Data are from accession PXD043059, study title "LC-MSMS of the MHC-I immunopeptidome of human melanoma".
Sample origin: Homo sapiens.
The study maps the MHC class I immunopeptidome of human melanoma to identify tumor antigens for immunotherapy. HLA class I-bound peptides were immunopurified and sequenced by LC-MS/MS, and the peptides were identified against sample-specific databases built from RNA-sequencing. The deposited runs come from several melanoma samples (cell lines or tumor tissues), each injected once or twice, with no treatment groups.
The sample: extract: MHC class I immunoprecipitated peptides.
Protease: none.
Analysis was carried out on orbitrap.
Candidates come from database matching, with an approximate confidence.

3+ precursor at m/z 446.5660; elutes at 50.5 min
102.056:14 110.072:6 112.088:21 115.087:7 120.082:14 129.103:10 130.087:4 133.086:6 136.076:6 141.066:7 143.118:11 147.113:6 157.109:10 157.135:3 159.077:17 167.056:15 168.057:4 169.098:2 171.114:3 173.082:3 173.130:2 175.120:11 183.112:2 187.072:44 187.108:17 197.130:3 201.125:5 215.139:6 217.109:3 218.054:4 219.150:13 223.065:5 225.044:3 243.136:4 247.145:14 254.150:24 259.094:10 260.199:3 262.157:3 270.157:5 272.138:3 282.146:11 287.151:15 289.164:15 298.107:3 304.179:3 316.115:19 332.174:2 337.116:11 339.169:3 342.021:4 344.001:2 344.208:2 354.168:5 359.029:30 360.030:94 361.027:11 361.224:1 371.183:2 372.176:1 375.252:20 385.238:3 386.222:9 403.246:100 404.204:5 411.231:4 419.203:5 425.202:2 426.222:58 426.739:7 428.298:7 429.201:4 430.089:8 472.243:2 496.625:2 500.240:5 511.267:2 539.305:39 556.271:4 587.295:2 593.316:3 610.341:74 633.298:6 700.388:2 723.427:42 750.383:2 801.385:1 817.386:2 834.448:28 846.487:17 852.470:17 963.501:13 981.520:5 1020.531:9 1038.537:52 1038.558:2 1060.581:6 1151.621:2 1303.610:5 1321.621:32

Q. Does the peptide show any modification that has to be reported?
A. No, there is none to report.

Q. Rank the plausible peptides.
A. EGIGEELAIHNR
How sure: 0.99

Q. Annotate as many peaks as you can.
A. a1 102.056, immonium H 110.072, immonium R-17 112.088, int GI-28 143.118, y1-18 157.109, a2 159.077, int GI 171.114, y1 175.120, b2 187.072, int EL-28 215.139, int EL 243.136, int EE 259.094, y4^2 270.157, y2-17 272.138, b3-18 282.146, y2 289.164, int GEE 316.115, b4-18 339.169, int EEL-18 354.168, int EEL 372.176, y3 426.222, y7^2 426.739, int IGEE 429.201, y4 539.305, y5-17 593.316, y5 610.341, y6 723.427, y7 852.470, y8-18 963.501, y8 981.520, y9-18 1020.531, y9 1038.537, y10 1151.621

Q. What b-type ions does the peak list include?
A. b2.

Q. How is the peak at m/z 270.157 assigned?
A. The signal at m/z 270.157 is annotated y4^2: the last 4 residues (IHNR), charge 2+.

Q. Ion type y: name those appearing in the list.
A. y1, y2, y3, y4, y5, y6, y7, y8, y9 and y10.